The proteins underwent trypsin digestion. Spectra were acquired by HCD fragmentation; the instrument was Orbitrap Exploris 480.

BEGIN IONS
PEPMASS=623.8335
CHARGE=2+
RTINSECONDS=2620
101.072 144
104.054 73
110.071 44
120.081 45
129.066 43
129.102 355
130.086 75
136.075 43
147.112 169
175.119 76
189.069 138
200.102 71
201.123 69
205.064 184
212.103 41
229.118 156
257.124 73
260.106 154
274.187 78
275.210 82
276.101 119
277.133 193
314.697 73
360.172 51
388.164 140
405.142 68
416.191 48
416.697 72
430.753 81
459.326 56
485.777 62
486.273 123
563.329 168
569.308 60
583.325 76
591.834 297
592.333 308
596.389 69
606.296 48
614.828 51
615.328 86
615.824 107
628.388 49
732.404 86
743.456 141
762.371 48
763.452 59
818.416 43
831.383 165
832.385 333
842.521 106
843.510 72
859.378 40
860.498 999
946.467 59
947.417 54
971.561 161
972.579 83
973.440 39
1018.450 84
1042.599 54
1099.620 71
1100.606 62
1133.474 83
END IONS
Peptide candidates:
  M(+15.99)GAEVFHALKK (0.99)
PTMs: oxidation on M1
Chemical formula: C56H91N15O15S
Share of listed intensity explained: 40%
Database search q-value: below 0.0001
Neutral mass: 1245.652 Da
Stretches of unproven order: none
Fragment assignments: imm(M) 104.05; imm(H) 110.07; imm(F) 120.08; y1-H2O 129.10; y1-NH3 130.09; y1 147.11; b2 205.06; b3-CH4SO 212.10; y2 275.21; b3 276.10; b4 405.14; y4 459.33; precursor-CH4SO++ 591.83; precursor-CH4SO++ isotope 592.33; y5 596.39; precursor-H2O++ 614.83; precursor-NH3++ 615.33; precursor-NH3++ isotope 615.82; y6 743.46; a8 831.38; y7 842.52; b8 859.38; y8 971.56; y9 1042.60; y10 1099.62